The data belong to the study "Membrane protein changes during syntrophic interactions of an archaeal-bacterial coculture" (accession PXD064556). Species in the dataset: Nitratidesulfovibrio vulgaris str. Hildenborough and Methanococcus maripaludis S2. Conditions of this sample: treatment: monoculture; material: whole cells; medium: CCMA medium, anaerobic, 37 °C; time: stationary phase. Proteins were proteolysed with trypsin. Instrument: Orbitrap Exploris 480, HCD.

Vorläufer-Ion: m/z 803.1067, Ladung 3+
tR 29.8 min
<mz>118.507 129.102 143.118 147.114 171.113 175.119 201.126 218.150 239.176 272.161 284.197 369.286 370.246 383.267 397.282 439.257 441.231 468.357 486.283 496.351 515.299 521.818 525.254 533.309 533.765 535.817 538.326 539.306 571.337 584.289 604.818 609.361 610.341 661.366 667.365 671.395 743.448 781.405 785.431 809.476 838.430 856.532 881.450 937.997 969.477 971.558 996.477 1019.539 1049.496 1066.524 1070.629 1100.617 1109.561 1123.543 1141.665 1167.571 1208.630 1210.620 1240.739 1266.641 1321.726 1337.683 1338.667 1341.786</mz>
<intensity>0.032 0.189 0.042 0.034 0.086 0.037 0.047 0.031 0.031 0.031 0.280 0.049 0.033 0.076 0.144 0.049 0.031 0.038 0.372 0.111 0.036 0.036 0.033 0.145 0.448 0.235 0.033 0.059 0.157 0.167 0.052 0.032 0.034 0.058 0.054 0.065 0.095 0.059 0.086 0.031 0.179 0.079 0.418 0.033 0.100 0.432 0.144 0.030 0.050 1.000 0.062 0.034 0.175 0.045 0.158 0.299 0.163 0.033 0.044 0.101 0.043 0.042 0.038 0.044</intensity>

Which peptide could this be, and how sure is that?
AGIKYPLIDVAVTPMGNGAGHAVR, probability 99%

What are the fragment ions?
y1 175.119
int(VT) 201.126
int(AVT) 272.161
b4 370.246
int(PLID) 439.257
b9^2 486.283
b5-H2O 515.299
y11-NH3^2 525.254
b5 533.309
y11^2 533.765
b10^2 535.817
int(PLIDV) 538.326
y5 539.306
b11^2 571.337
y12^2 584.289
int(PLIDVA) 609.361
y6 610.341
y7 667.365
b13^2 671.395
b7 743.448
y8 781.405
y9 838.430
b8 856.532
y19^2 937.997
y10 969.477
b9 971.558
y20^2 1019.539
y11-NH3 1049.496
y11 1066.524
b10 1070.629
b11 1141.665
y12 1167.571
b12 1240.739
y13 1266.641
y14 1337.683
b13 1341.786
Likely co-fragmented peptide: GLLIVLDPHNSEVAK/2 at m/z 802.96, with y1 147.114, b2 171.113, y2 218.150, b3 284.197, b4 397.282, b5 496.351, y8 881.450, y9 996.477, y10 1109.561, y11 1208.630